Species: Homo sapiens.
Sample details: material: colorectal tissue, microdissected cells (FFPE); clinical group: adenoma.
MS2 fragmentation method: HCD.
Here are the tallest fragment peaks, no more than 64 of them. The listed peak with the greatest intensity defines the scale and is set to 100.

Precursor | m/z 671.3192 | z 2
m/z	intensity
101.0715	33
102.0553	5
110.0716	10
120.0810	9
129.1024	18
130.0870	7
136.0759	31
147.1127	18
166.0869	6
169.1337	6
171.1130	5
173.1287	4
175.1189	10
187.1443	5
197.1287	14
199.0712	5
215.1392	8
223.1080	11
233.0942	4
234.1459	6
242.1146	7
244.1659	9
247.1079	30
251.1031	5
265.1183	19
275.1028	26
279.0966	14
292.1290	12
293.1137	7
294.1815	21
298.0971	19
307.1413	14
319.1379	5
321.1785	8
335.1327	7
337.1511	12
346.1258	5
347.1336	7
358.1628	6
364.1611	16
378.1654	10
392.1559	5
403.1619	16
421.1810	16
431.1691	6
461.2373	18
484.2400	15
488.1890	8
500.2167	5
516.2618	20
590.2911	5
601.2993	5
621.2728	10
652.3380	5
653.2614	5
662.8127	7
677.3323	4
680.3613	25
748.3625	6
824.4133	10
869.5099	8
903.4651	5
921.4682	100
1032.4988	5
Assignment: EYQPGSPVYSSK
Probability: 99%
Mods: none; Theoretical neutral mass: 1340.6248 Da; Error: -0.7 ppm; Explained intensity: 60%; Bond coverage: 8 of 11; Protein match: Mucin-2 (MUC2, Q02817); Location: 5042-5053; Residues the ladder does not order: E1-Y2, G5-S6, P7-V8
Fragment annotation: {"y9": 921.4682, "imm(Q)": 101.0715, "imm(Y)": 136.0759, "b2-H2O": 275.1028, "y6": 680.3613, "y10-H2O 2+": 516.2618, "a2": 265.1183, "y9 2+": 461.2373, "y1": 147.1127, "y1-H2O": 129.1024, "b3-H2O": 403.1619, "y4": 484.2400, "int PV": 197.1287, "int YQ": 292.1290, "int YS-CO": 223.1080, "y8": 824.4133, "y3": 321.1785, "y1-NH3": 130.0870, "int PGS": 242.1146, "p-NH3 2+": 662.8127, "b2": 293.1137, "int PV-CO": 169.1337, "y2": 234.1459, "y9-H2O": 903.4651, "int YS": 251.1031, "a1": 102.0553, "y10-NH3": 1032.4988, "int PGSPVY": 601.2993, "b4-H2O": 500.2167, "int YS-H2O": 233.0942}